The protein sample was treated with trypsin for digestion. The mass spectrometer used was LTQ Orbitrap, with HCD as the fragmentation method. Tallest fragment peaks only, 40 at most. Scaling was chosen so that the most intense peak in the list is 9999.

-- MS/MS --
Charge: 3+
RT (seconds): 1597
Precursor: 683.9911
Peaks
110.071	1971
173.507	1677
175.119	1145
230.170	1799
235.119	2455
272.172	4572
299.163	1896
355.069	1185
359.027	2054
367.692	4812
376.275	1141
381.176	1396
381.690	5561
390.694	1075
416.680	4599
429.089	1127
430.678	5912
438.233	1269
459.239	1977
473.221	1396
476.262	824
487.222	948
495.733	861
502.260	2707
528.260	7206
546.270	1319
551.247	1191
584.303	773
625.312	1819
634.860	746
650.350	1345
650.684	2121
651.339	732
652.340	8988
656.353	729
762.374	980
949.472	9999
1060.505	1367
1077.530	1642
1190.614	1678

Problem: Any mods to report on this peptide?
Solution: Yes, namely a TMT 6/10/11-plex tag on the N-terminus and phosphorylation on S4.

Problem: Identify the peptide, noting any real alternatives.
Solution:
  (+229.16)-GGDS(+79.97)PHLQPAEPPGEPR (99%)

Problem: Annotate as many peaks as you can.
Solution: 110.071 = imm. H | 175.119 = y1 | 230.170 = cleaved tag | 235.119 = internal PH | 272.172 = y2 | 381.176 = internal EPPG | 381.690 = b6-H3PO4²⁺ | 430.678 = b6²⁺ | 438.233 = b7-H3PO4²⁺ | 459.239 = b3 | 476.262 = internal PHLQ | 487.222 = b7²⁺ | 502.260 = b8-H3PO4²⁺ | 528.260 = b4-H3PO4 | 551.247 = b8²⁺ | 625.312 = b5-H3PO4 | 652.340 = y6 | 762.374 = b6-H3PO4 | 949.472 = y9 | 1060.505 = y10-NH3 | 1077.530 = y10 | 1190.614 = y11

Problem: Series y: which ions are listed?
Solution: y1, y2, y6, y9, y10 and y11.

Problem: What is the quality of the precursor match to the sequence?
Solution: From the calculated m/z, 683.9913, an error of -0.2 ppm follows.